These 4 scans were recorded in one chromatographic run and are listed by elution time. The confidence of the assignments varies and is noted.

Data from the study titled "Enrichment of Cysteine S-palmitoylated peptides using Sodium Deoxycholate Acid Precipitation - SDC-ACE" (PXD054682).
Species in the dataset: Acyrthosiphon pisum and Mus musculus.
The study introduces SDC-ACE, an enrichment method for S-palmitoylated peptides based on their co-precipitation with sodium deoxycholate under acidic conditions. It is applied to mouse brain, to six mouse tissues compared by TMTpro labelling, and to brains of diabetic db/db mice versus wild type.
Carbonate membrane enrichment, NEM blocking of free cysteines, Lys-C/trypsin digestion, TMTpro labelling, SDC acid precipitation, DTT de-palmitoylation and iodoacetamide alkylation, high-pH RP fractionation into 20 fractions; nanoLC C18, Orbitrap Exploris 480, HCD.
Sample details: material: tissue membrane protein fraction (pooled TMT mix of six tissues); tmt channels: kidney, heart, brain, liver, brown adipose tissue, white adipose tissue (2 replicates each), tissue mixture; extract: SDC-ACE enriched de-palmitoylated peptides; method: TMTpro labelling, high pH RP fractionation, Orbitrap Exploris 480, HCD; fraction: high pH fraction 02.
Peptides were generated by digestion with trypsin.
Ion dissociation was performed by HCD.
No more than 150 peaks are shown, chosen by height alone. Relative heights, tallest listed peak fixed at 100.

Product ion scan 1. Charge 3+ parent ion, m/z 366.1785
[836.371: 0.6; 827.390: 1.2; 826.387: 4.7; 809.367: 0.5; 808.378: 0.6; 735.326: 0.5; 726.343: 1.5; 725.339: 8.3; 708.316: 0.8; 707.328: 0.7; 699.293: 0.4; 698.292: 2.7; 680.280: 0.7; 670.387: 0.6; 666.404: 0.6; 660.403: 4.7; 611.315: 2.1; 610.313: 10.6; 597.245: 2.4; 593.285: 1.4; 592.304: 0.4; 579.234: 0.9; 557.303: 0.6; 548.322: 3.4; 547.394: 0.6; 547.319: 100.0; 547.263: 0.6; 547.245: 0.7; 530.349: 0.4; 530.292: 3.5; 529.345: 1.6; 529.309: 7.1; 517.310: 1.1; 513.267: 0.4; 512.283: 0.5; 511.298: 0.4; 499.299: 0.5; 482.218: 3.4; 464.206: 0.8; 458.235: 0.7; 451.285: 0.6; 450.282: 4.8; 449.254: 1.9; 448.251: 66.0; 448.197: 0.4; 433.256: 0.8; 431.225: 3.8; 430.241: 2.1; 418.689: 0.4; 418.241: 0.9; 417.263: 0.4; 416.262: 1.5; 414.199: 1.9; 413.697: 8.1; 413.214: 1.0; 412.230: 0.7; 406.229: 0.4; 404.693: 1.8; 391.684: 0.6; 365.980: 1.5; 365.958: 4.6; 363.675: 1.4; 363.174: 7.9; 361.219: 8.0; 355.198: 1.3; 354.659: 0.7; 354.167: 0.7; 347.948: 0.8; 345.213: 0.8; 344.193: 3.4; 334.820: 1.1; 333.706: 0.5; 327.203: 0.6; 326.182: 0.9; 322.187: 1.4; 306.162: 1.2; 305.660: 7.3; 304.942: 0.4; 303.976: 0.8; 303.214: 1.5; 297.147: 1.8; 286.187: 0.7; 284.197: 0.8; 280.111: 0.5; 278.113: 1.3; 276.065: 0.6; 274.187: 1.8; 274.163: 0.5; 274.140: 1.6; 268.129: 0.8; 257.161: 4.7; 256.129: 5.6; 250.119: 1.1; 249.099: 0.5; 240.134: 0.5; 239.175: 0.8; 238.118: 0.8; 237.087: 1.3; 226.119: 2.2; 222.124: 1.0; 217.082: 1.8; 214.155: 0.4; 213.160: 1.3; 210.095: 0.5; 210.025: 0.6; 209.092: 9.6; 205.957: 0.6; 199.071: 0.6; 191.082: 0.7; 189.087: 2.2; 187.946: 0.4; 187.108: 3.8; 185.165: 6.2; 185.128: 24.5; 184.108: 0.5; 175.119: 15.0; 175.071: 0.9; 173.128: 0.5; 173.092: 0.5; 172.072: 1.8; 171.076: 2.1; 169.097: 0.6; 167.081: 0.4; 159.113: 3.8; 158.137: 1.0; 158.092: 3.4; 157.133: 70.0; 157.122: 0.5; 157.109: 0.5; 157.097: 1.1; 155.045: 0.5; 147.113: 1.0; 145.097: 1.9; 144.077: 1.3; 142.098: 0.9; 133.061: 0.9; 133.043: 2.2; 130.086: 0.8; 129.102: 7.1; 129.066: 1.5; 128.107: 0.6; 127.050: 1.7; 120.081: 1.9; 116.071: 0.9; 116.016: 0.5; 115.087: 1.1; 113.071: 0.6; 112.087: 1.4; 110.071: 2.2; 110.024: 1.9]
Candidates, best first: {"NGVTDC[+57.0215]FRK": "90%"}
Mods: carbamidomethylation on C6
Source protein: Electrogenic aspartate/glutamate antiporter SLC25A13, mitochondrial (Slc25a13, Q9QXX4)
Organism: Mus musculus
Cleavage: one end was not made by the enzyme
Peak identities:
m/z 610.313: y(4)
m/z 725.339: y(5)
m/z 413.697: y(6)++
m/z 363.174: y(5)++
m/z 305.660: y(4)++
m/z 129.102: y(1)-H2O
m/z 450.282: y(3)
m/z 826.387: y(6)
m/z 133.043: C(cam) immonium
m/z 611.315: y(4) isotope
m/z 120.081: F immonium
m/z 414.199: y(6)++ isotope
m/z 404.693: y(6)-H2O++
m/z 297.147: y(4)-NH3++
m/z 172.072: b(2)
m/z 303.214: y(2)
m/z 726.343: y(5) isotope
m/z 363.675: y(5)++ isotope
m/z 112.087: R-NH3 immonium
m/z 593.285: y(4)-NH3
m/z 144.077: a(2)
m/z 306.162: y(4)++ isotope
m/z 827.390: y(6) isotope
m/z 147.113: y(1)
m/z 433.256: y(3)-NH3
m/z 130.086: y(1)-NH3
m/z 708.316: y(5)-NH3
m/z 707.328: y(5)-H2O
m/z 286.187: y(2)-NH3
m/z 354.659: y(5)-NH3++
m/z 354.167: y(5)-H2O++
m/z 808.378: y(6)-H2O
m/z 451.285: y(3) isotope
m/z 155.045: b(2)-NH3
m/z 809.367: y(6)-NH3
m/z 592.304: y(4)-H2O

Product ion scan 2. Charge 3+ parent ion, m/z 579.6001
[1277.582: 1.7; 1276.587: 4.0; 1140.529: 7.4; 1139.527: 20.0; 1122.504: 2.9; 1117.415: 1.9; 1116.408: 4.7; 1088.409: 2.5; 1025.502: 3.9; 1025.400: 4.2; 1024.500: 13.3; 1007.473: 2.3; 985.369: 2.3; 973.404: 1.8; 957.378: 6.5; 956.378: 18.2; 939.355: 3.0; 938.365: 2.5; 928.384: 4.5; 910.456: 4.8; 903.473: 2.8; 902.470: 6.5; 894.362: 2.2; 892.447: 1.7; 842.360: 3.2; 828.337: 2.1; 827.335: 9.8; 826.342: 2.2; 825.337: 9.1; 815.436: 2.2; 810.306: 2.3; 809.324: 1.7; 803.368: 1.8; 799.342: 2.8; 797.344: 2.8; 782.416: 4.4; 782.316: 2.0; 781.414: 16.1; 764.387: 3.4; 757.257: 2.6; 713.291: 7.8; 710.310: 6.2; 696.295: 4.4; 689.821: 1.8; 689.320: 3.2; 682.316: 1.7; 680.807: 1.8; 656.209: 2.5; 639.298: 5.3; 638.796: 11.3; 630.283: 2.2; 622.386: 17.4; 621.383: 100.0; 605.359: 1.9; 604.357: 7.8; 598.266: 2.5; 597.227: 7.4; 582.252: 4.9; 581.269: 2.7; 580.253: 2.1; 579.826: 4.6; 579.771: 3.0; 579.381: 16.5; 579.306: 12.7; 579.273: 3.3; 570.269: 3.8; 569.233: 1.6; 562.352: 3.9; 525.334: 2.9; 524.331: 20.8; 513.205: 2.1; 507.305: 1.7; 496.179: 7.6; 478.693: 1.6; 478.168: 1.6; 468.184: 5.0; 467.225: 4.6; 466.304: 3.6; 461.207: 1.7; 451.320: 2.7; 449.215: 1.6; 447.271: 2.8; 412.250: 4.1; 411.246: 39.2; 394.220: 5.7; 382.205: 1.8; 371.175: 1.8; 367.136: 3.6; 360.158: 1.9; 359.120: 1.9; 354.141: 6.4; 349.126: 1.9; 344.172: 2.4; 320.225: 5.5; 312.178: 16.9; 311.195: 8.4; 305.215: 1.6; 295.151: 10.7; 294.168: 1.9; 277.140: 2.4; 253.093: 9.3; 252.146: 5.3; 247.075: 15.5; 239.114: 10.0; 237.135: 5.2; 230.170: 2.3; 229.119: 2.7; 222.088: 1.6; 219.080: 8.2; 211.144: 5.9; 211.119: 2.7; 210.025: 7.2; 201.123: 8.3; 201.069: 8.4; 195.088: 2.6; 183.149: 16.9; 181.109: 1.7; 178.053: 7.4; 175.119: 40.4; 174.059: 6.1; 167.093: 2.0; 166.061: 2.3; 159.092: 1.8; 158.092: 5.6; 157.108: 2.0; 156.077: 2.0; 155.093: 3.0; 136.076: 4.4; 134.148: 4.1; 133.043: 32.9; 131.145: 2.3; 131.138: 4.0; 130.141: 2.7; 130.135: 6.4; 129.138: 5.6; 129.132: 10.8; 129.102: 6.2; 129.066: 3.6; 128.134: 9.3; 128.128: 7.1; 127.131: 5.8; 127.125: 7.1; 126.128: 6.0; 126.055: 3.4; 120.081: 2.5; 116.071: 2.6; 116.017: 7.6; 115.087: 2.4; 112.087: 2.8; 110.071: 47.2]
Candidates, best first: {"MDITHDNEC[+57.0215]PIVHR": "99%"}
Mods: carbamidomethylation on C9
Source protein: Glycogen debranching enzyme (Agl, F8VPN4)
Organism: Mus musculus
Cleavage: one end was not made by the enzyme
Peak identities:
m/z 621.383: y(5)
m/z 110.071: H immonium
m/z 175.119: y(1)
m/z 411.246: y(3)
m/z 133.043: C(cam) immonium
m/z 524.331: y(4)
m/z 1139.527: y(9)
m/z 956.378: b(8)
m/z 622.386: y(5) isotope
m/z 312.178: y(2)
m/z 183.149: internal-PI-CO
m/z 781.414: y(6)
m/z 247.075: b(2)
m/z 1024.500: y(8)
m/z 638.796: y(10)++
m/z 295.151: y(2)-NH3
m/z 239.114: internal-TH
m/z 827.335: b(7)
m/z 253.093: internal-HD
m/z 311.195: y(5)++
m/z 201.123: internal-DI-CO
m/z 219.080: a(2)
m/z 604.357: y(5)-NH3
m/z 713.291: b(6)
m/z 496.179: internal-HDNE
m/z 1140.529: y(9) isotope
m/z 957.378: b(8) isotope
m/z 354.141: internal-THD
m/z 211.144: internal-PI
m/z 394.220: y(3)-NH3
m/z 158.092: y(1)-NH3
m/z 639.298: y(10)++ isotope
m/z 237.135: internal-VH
m/z 468.184: internal-THDN
m/z 910.456: y(7)
m/z 1116.408: b(9)
m/z 467.225: internal-DITH
m/z 928.384: a(8)
m/z 782.416: y(6) isotope
m/z 412.250: y(3) isotope
m/z 1276.587: y(10)
m/z 1025.502: y(8) isotope
m/z 570.269: y(9)++
m/z 367.136: internal-HDN
m/z 764.387: y(6)-NH3
m/z 689.320: y(11)++
m/z 939.355: b(8)-NH3
m/z 1122.504: y(9)-NH3
m/z 525.334: y(4) isotope
m/z 799.342: a(7)
m/z 112.087: R-NH3 immonium
m/z 447.271: internal-PIVH
m/z 229.119: internal-DI
m/z 211.119: internal-TH-CO
m/z 598.266: b(5)
m/z 938.365: b(8)-H2O
m/z 1088.409: a(9)
m/z 1007.473: y(8)-NH3
m/z 810.306: b(7)-NH3
m/z 630.283: y(10)-NH3++
m/z 828.337: b(7) isotope
m/z 157.108: y(1)-H2O
m/z 360.158: b(3)
m/z 359.120: internal-DNE
m/z 294.168: y(2)-H2O
m/z 605.359: y(5)-NH3 isotope
m/z 1117.415: b(9) isotope
m/z 689.821: y(11)++ isotope
m/z 803.368: y(13)++
m/z 680.807: y(11)-NH3++
m/z 371.175: internal-C[+57.0215]PI
m/z 892.447: y(7)-H2O
m/z 507.305: y(4)-NH3
m/z 809.324: b(7)-H2O
m/z 461.207: b(4)
m/z 1277.582: y(10) isotope
m/z 478.693: b(8)++

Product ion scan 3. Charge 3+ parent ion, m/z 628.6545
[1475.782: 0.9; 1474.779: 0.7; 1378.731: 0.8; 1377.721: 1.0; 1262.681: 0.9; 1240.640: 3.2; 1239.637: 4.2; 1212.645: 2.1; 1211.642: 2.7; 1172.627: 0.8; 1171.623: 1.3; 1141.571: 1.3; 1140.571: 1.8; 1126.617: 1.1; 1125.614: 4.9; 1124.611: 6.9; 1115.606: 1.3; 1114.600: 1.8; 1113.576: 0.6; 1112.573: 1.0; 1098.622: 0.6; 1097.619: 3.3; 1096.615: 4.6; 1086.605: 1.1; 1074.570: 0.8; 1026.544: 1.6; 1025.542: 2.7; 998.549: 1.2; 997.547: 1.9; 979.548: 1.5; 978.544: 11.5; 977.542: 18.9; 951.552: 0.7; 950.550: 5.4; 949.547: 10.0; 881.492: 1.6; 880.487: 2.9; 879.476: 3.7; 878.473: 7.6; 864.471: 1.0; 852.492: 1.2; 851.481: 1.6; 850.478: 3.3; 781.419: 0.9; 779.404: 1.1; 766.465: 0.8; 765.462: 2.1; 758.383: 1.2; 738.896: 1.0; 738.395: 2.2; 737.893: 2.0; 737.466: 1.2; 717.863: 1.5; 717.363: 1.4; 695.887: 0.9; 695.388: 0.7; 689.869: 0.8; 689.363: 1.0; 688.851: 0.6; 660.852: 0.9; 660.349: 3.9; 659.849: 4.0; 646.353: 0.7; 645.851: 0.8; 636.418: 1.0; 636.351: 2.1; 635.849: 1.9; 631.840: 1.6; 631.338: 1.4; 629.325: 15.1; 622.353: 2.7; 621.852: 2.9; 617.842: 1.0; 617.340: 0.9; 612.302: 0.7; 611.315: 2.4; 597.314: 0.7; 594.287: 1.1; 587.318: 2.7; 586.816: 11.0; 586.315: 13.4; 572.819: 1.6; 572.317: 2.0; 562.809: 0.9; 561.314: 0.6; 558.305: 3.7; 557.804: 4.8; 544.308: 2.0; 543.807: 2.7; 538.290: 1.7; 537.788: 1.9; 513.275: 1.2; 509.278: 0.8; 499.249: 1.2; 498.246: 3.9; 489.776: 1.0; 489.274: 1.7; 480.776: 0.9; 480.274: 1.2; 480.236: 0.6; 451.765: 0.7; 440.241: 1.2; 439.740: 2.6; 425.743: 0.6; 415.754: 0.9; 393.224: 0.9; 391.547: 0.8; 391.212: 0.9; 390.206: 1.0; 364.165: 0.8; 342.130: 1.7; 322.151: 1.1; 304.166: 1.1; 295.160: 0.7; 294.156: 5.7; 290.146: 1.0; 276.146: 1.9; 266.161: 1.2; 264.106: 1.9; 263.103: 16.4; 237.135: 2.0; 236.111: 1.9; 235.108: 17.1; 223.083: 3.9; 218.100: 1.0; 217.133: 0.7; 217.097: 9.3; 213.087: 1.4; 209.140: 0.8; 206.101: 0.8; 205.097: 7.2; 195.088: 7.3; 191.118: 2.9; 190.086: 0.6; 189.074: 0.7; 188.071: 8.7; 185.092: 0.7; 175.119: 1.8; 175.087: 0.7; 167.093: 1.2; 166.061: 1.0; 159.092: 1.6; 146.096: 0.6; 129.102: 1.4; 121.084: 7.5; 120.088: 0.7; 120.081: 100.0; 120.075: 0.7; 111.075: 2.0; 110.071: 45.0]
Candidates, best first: {"FDFPDELRPAVVHGVW": "60%"}
Peak identities:
m/z 120.081: F immonium
m/z 110.071: H immonium
m/z 235.108: a(2)
m/z 263.103: b(2)
m/z 121.084: F immonium isotope
m/z 195.088: internal-HG
m/z 205.097: y(1)
m/z 294.156: internal-VHG
m/z 498.246: y(4)
m/z 611.315: internal-PDELR
m/z 738.395: y(13)++ isotope
m/z 111.075: H immonium isotope
m/z 737.893: y(13)++
m/z 237.135: internal-VH
m/z 236.111: a(2) isotope
m/z 264.106: b(2) isotope
m/z 342.130: internal-PDE
m/z 159.092: W immonium
m/z 213.087: internal-PD
m/z 499.249: y(4) isotope
m/z 167.093: internal-HG-CO
m/z 304.166: y(2)
m/z 1377.721: y(12)
m/z 689.363: y(12)++
m/z 864.471: y(8)
m/z 738.896: y(13)++ 2nd isotope
m/z 1475.782: y(13) isotope
m/z 393.224: internal-VVHG
m/z 206.101: y(1) isotope
m/z 1378.731: y(12) isotope
m/z 689.869: y(12)++ isotope
m/z 209.140: internal-VH-CO
m/z 1474.779: y(13)
m/z 295.160: internal-VHG isotope
m/z 185.092: internal-PD-CO
m/z 597.314: y(5)
m/z 561.314: internal-PAVVHG
m/z 480.236: y(4)-H2O

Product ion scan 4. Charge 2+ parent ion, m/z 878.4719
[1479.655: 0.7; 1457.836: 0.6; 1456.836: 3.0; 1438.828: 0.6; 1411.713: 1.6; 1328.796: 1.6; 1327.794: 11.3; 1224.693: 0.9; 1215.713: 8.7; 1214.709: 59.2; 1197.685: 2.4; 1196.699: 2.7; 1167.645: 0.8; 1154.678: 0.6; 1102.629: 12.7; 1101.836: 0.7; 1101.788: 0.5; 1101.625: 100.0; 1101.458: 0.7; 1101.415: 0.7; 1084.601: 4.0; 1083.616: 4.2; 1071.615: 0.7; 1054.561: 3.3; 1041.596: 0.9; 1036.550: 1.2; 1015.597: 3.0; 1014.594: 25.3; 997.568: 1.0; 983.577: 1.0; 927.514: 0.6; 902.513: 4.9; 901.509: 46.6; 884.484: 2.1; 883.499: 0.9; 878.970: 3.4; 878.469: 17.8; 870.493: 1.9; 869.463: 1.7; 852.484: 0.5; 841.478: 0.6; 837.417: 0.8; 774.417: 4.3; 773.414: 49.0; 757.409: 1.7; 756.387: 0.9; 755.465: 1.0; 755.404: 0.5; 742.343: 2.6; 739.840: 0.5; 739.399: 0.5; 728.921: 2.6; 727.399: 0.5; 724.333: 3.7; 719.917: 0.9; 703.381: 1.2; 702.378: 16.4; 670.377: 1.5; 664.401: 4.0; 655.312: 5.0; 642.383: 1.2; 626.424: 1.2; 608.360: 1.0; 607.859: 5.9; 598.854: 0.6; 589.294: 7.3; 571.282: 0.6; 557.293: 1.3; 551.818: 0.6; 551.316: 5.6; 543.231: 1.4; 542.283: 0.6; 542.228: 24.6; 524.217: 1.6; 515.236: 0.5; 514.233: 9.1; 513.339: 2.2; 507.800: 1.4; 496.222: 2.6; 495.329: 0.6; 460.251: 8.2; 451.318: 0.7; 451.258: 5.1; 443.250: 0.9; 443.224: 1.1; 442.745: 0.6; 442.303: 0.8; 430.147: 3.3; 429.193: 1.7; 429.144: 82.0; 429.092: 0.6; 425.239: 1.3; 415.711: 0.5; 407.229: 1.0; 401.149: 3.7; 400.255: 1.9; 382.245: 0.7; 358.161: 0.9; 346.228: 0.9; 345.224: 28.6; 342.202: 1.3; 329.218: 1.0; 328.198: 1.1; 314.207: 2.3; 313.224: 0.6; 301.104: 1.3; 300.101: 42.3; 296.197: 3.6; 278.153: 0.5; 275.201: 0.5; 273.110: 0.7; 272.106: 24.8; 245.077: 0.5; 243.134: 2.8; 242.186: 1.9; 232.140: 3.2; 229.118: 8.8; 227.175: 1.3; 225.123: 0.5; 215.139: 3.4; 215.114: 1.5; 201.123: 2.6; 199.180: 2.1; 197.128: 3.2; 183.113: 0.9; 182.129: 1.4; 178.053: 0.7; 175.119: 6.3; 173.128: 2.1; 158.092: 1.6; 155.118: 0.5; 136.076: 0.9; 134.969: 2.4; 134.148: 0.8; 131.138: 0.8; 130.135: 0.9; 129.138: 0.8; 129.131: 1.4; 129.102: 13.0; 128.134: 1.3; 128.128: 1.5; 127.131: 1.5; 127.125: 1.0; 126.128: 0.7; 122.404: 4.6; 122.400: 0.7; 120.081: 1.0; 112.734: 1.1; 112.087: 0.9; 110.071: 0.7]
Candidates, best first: {"C[+39.9949]GVEIISLKALEDLGR": "70%"}
Peak identities:
m/z 1101.625: y(10)
m/z 429.144: b(4)
m/z 1214.709: y(11)
m/z 773.414: y(7)
m/z 901.509: y(8)
m/z 300.101: b(3)
m/z 345.224: y(3)
m/z 1014.594: y(9)
m/z 272.106: a(3)
m/z 542.228: b(5)
m/z 878.469: prec++
m/z 702.378: y(6)
m/z 1102.629: y(10) isotope
m/z 1327.794: y(12)
m/z 514.233: a(5)
m/z 229.118: internal-VE
m/z 1215.713: y(11) isotope
m/z 460.251: y(4)
m/z 589.294: y(5)
m/z 175.119: y(1)
m/z 607.859: y(11)++
m/z 551.316: y(10)++
m/z 451.258: y(8)++
m/z 655.312: b(6)
m/z 902.513: y(8) isotope
m/z 774.417: y(7) isotope
m/z 1083.616: y(10)-H2O
m/z 664.401: y(12)++
m/z 1084.601: y(10)-NH3
m/z 724.333: b(7)-H2O
m/z 401.149: a(4)
m/z 296.197: internal-IIS-H2O
m/z 215.139: internal-EI-CO
m/z 878.970: prec++ isotope
m/z 430.147: b(4) isotope
m/z 1054.561: b(10)
m/z 232.140: y(2)
m/z 1015.597: y(9) isotope
m/z 1456.836: y(13)
m/z 243.134: internal-EI
m/z 1196.699: y(11)-H2O
m/z 742.343: b(7)
m/z 728.921: y(13)++
m/z 201.123: internal-IS
m/z 1197.685: y(11)-NH3
m/z 314.207: internal-IIS
m/z 884.484: y(8)-NH3
m/z 199.180: internal-II-CO
m/z 173.128: internal-IS-CO
m/z 400.255: internal-SLKA
m/z 242.186: internal-LK
m/z 869.463: prec-H2O++
m/z 524.217: b(5)-H2O
m/z 1328.796: y(12) isotope
m/z 158.092: y(1)-NH3
m/z 1411.713: b(13)
m/z 215.114: y(2)-NH3
m/z 543.231: b(5) isotope
m/z 507.800: y(9)++
m/z 227.175: internal-II
m/z 342.202: internal-VEI
m/z 301.104: b(3) isotope
m/z 703.381: y(6) isotope
m/z 1036.550: b(10)-H2O
m/z 443.224: y(4)-NH3
m/z 328.198: y(3)-NH3
m/z 608.360: y(11)++ isotope
m/z 997.568: y(9)-NH3
m/z 329.218: internal-SLK
m/z 358.161: internal-LED
m/z 112.087: R-NH3 immonium
m/z 883.499: y(8)-H2O
m/z 183.113: internal-IS-H2O
m/z 719.917: y(13)-H2O++
m/z 756.387: y(7)-NH3
m/z 443.250: internal-EIIS
m/z 346.228: y(3) isotope
m/z 837.417: b(8)-H2O
m/z 442.303: internal-ISLK
m/z 1167.645: b(11)
m/z 273.110: a(3) isotope
m/z 1438.828: y(13)-H2O
m/z 313.224: internal-LKA
m/z 551.818: y(10)++ isotope
m/z 571.282: y(5)-H2O
m/z 598.854: y(11)-H2O++
m/z 1457.836: y(13) isotope
m/z 442.745: y(8)-NH3++
m/z 515.236: a(5) isotope
m/z 245.077: internal-ED
m/z 755.404: y(7)-H2O
m/z 225.123: internal-EI-H2O